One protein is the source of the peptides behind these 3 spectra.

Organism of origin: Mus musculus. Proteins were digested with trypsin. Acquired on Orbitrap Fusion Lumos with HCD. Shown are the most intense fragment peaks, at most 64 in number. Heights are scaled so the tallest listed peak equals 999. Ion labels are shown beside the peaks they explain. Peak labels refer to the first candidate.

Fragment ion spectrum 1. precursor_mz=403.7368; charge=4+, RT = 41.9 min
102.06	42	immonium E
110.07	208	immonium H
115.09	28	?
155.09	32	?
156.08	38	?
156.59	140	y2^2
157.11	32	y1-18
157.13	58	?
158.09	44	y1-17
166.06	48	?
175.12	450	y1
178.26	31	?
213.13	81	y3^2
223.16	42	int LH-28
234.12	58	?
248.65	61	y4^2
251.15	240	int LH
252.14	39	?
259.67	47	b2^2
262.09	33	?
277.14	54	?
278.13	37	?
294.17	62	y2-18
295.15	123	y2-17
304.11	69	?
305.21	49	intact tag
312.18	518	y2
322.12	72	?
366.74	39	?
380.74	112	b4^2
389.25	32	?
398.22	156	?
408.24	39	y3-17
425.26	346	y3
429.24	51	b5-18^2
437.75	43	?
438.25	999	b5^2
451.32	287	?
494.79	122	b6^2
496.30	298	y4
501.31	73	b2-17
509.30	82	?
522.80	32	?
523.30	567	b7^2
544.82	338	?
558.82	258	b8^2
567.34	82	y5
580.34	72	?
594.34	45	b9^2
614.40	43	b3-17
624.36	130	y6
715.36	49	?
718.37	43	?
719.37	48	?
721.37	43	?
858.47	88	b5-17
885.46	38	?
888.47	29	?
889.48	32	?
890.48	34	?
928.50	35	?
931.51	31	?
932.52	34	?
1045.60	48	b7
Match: [TMTpro]-GRLEDLGAALHR
Est. probability: 0.99

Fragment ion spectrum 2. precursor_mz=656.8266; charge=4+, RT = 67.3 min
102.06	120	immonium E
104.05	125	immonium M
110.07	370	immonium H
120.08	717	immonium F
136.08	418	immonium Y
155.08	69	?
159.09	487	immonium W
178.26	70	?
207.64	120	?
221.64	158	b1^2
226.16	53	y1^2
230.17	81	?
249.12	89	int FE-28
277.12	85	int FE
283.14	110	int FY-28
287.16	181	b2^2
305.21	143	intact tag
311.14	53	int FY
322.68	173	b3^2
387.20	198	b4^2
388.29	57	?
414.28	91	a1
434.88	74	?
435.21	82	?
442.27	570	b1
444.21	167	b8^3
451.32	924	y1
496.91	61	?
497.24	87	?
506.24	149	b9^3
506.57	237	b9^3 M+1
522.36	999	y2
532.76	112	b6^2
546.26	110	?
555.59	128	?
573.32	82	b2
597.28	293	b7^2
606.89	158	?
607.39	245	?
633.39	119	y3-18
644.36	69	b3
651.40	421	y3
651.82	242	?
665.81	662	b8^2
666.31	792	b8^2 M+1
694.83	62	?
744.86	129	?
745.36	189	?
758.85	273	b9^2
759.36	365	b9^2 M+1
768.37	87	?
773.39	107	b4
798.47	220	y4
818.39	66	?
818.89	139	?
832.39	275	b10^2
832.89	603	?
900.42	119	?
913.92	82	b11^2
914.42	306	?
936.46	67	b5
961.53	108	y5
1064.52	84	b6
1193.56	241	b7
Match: [TMTpro]-HMAEYQEHWFYFEAK[TMTpro]
Est. probability: 0.99

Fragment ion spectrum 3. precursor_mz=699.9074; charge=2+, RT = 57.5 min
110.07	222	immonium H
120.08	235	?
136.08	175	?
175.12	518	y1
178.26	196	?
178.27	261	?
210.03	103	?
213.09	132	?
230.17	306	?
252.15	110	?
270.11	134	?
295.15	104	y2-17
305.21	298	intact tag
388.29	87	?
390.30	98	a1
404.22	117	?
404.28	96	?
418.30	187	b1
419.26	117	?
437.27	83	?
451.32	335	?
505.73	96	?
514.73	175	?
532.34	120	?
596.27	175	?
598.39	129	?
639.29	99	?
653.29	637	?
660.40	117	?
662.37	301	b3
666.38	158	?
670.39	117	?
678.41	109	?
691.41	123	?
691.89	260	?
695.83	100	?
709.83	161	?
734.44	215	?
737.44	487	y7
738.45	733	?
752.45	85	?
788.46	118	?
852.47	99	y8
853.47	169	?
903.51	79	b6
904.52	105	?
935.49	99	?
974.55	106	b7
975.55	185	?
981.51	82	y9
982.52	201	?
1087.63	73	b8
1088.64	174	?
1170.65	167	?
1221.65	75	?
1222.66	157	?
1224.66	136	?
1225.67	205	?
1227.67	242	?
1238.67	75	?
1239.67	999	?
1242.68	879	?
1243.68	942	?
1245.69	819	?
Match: [TMTpro]-LEDLGAALHR
Est. probability: 0.99

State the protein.
Inactive ADP-ribosyltransferase ARH2 (Adprhl1, Q8BGK2).

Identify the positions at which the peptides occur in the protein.
HMAEYQEHWFYFEAK (212-226), GRLEDLGAALHR (336-347), LEDLGAALHR (338-347).

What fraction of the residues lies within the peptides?
8%, that is 27 of 353 residues.